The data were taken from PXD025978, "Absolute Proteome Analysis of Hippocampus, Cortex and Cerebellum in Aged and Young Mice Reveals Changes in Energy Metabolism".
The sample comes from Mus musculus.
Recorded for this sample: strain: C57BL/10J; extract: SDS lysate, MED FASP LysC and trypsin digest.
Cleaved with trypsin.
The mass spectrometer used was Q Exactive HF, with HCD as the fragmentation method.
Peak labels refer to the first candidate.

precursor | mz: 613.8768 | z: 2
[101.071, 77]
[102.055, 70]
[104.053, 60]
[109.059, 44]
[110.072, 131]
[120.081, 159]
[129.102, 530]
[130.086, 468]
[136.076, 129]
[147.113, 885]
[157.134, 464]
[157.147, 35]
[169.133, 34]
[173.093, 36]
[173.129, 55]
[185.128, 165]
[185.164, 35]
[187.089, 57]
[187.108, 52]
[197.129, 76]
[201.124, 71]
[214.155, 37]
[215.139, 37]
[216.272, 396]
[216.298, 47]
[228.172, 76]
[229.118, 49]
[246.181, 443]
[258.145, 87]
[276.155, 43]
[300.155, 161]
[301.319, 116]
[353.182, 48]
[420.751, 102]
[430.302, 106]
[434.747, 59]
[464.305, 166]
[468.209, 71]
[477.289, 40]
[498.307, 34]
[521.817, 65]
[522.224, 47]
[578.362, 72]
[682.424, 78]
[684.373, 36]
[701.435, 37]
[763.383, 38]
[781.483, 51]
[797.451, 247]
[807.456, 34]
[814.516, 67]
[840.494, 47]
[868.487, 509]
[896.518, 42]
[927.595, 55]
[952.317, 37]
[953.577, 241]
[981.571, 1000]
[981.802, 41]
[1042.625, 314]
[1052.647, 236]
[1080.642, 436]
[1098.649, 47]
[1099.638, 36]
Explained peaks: y1 (147.113); y2 (246.181); y4 (430.302); y6 (701.435); y7 (814.516); y8 (927.595); y8^2+ (464.305); y9 (1042.625); y9^2+ (521.817); y10^2+ (578.362); b2 (185.128); b3 (300.155); b6 (682.424); b7 (797.451); b8 (868.487); b8^2+ (434.747); b9 (981.571); b10 (1080.642); y1-H2O (129.102); y1-NH3 (130.086); y2-H2O (228.172); a2 (157.134); a8 (840.494); a9 (953.577); a10 (1052.647); ID-CO internal (201.124); ID internal (229.118)
Potential peptides:
* AIDLLRDAIVK	0.99
Modifications: none
Molecular formula: C55H99N15O16
Theoretical neutral mass: 1225.7394 Da
Intensity explained: 74%
Backbone bonds with an ion: 10 of 10
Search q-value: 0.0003
Source protein: Gephyrin (Gphn, Q8BUV3)
Order not shown by the fragments: none